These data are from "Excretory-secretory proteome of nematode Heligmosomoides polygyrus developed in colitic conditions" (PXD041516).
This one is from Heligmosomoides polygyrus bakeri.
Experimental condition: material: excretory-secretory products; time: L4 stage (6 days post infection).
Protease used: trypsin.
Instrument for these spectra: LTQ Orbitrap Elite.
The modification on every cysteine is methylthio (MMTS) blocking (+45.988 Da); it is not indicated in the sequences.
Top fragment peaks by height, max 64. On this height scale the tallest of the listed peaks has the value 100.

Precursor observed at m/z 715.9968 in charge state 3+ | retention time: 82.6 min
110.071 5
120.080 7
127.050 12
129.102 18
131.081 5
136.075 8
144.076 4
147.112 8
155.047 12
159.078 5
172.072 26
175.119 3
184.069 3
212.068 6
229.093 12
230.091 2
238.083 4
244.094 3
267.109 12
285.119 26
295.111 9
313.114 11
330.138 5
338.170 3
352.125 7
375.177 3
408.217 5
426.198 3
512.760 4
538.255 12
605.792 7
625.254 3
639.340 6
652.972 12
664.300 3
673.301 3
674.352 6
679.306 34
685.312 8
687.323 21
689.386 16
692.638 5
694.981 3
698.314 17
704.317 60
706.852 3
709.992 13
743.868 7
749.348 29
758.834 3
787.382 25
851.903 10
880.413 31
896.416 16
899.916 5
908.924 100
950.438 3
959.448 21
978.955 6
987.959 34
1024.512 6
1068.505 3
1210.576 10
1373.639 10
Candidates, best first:
#1 GNGTGGESIYGEKFPDENFK - 99%
Modified residues: none
Calculated mass: 2144.9651 Da
Bonds covered: 13 of 19
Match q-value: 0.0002
Precursor neutral mass: 2144.969 Da
Peak labels: 120.08 imm F, 129.10 y1-H2O, 131.08 internal GT-CO, 136.08 imm Y, 144.08 a2, 147.11 y1, 155.05 b2-NH3, 159.08 internal GT, 172.07 b2, 212.07 b3-NH3, 229.09 b3, 244.09 internal EN, 313.11 b4-NH3, 330.14 b4, 375.18 y6++, 512.76 y8++, 605.79 y10++, 687.32 y11++, 709.99 p-H2O+++, 743.87 y12++, 749.35 y6, 787.38 y13++, 851.90 y14++, 880.41 y15++, 896.42 y7, 899.92 y16-H2O++, 908.92 y16++, 950.44 y17-H2O++, 959.45 y17++, 978.96 y18-H2O++, 987.96 y18++, 1024.51 y8, 1210.58 y10, 1373.64 y11